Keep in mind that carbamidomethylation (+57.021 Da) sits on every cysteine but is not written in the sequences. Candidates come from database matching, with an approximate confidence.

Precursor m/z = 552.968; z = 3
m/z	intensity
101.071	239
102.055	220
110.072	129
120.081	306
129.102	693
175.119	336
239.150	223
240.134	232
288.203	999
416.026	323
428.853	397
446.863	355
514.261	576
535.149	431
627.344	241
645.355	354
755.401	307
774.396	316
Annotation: 101.07 [imm. Q], 102.06 [imm. E], 120.08 [b2-17(2+)], 175.12 [y1], 239.15 [b2-17], 288.20 [y2], 514.26 [b4], 627.34 [b5], 645.36 [y5], 755.40 [b6], 774.40 [y6]
Top hit: VREEIQKELEDLR
Estimated probability: 99%
Chemical formula: C70H121N21O25 | Precursor neutral mass: 1655.882 Da

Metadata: Sampled organism(s): Rattus norvegicus. Recorded for this sample: method: nanoLC-MS/MS, data-dependent acquisition, label-free. Proteins were subjected to digestion with trypsin.